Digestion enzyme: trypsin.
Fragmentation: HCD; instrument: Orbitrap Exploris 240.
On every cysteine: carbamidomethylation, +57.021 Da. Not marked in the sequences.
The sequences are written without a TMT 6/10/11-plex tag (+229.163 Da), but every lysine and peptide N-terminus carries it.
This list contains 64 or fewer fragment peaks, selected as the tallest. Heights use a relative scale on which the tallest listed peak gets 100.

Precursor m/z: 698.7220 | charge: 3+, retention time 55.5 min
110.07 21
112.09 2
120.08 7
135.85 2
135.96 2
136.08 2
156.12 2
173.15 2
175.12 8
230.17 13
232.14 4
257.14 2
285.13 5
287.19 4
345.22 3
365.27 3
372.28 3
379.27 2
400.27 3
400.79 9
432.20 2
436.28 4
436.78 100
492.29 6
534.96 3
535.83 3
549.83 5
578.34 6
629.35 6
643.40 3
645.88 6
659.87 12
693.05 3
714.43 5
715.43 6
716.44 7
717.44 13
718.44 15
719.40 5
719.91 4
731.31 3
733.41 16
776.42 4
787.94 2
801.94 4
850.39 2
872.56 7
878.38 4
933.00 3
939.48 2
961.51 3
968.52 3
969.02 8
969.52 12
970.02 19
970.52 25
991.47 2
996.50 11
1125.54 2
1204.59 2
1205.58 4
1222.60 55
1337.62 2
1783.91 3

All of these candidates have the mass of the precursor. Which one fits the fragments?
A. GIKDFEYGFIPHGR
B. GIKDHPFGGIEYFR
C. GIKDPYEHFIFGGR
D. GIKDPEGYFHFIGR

Answer: D (GIKDPEGYFHFIGR).

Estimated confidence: 99%
Identified fragments: 436.78 [b4++]; 1222.60 [y10]; 110.07 [immonium H]; 733.41 [b9++]; 230.17 [cleaved tag]; 659.87 [b8++]; 996.50 [y8]; 175.12 [y1]; 120.08 [immonium F]; 872.56 [b4]; 629.35 [y5]; 492.29 [y4]; 578.34 [b7++]; 549.83 [b6++]; 285.13 [internal FH]; 776.42 [y6]; 287.19 [b1]; 232.14 [y2]; 801.94 [b10++]; 1205.58 [y10-NH3]; 372.28 [a2]; 345.22 [y3]; 731.31 [internal PEGYFH]; 400.27 [b2]; 693.05 [prec-NH3+++]; 379.27 [b3++]; 257.14 [internal FH-CO]; 136.08 [immonium Y]; 1337.62 [y11]; 112.09 [immonium R-NH3]; 1204.59 [y10-H2O]; 1125.54 [y9]; 432.20 [internal FHF]; 939.48 [y7]